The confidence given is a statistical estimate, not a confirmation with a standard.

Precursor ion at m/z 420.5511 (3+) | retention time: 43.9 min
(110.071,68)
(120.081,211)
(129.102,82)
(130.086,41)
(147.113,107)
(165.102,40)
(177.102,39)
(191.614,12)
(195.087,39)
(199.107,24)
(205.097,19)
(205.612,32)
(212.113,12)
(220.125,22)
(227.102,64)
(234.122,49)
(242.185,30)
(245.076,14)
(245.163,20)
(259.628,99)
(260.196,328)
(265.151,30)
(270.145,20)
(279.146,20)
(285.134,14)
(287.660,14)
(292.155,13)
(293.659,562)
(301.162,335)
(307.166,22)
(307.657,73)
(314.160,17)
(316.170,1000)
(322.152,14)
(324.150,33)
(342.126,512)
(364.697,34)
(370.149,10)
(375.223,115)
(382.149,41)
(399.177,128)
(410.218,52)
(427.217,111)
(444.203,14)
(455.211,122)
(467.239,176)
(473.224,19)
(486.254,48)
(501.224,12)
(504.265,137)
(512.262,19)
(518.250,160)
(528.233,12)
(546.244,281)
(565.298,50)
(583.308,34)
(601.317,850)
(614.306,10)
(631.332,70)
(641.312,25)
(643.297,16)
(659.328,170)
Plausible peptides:
1. GFHGFLPEDIK (high, 99%)
Modified residues: none; Elemental formula: C60H86N14O16; Monoisotopic mass: 1258.6346 Da; Precursor mass error: -2.5 ppm; Matched intensity: 61%; Backbone bonds with an ion: 8 of 10
Ion assignments: 147.113: y1, 260.196: y2, 375.223: y3, 504.265: y4, 601.317: y5, 301.162: y5 2+, 205.097: b2, 399.177: b4, 546.244: b5, 659.328: b6, 129.102: y1-H2O, 130.086: y1-NH3, 242.185: y2-H2O, 486.254: y4-H2O, 583.308: y5-H2O, 292.155: y5-H2O 2+, 528.233: b5-H2O, 641.312: b6-H2O, 177.102: a2, 314.160: a3, 518.250: a5, 631.332: a6, 195.087: HG internal, 199.107: PE-CO internal, 227.102: PE internal, 245.076: ED internal, 285.134: FH internal, 342.126: PED internal, 455.211: LPED internal, 110.071: immonium H, 120.081: immonium F

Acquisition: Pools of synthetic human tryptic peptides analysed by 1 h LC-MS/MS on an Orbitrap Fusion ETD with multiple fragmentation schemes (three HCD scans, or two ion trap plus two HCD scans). Sample details: run type: standard. How were the ions fragmented? By HCD. The peptides are synthetic standards.